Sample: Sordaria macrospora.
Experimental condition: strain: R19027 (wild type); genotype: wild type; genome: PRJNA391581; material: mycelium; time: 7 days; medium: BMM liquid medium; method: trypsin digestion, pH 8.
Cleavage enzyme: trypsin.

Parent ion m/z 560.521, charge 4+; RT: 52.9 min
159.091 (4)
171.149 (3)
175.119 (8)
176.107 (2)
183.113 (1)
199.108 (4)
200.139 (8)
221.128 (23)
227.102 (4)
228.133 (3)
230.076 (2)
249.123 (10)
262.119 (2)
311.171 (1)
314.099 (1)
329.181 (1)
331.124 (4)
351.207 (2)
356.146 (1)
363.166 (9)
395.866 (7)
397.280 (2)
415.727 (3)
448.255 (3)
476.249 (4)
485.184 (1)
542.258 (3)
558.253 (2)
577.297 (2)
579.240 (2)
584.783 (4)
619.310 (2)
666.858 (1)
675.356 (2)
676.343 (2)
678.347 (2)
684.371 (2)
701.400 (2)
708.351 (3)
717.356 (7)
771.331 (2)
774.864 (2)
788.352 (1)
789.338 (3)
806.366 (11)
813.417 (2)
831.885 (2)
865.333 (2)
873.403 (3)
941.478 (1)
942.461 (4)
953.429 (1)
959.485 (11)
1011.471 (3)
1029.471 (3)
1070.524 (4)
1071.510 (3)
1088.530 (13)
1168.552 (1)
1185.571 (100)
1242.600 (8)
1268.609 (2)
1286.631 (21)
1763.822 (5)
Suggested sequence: TFNITNDFTPEEEEQIRR, 0.99
PTMs: none
Molecular formula: C96H147N27O35
Calculated monoisotopic mass: 2238.0553 Da
Cleavages seen: 13 of 17
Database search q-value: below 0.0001
Protein match: E3 ubiquitin ligase complex SCF subunit (SMACR_01944, A0A8S8ZGP0)
Location: 146-163
Taxon: Sordaria macrospora
Order not fixed by the main ion series: T1-F2, E14-R17
Peak annotations:
175.119	y1
199.108	int TP
200.139	int NI-28
221.128	a2
227.102	int PE
228.133	int NI
230.076	int ND
249.123	b2
262.119	int FN
311.171	int NIT-18
329.181	int NIT
331.124	int TND
351.207	y5^2
356.146	int PEE
363.166	b3
395.866	y9^3
415.727	y6^2
448.255	a4
476.249	b4
485.184	int PEEE
577.297	b5
584.783	y9-17^2
684.371	y5-17
701.400	y5
708.351	y11-18^2
717.356	y11^2
774.864	y12^2
788.352	b7-18
789.338	b7-17
806.366	b7
813.417	y6-17
831.885	y13^2
873.403	y14-18^2
941.478	y7-18
942.461	y7-17
953.429	b8
959.485	y7
1070.524	y8-18
1071.510	y8-17
1088.530	y8
1168.552	y9-17
1268.609	y10-18
1286.631	y10
1763.822	y14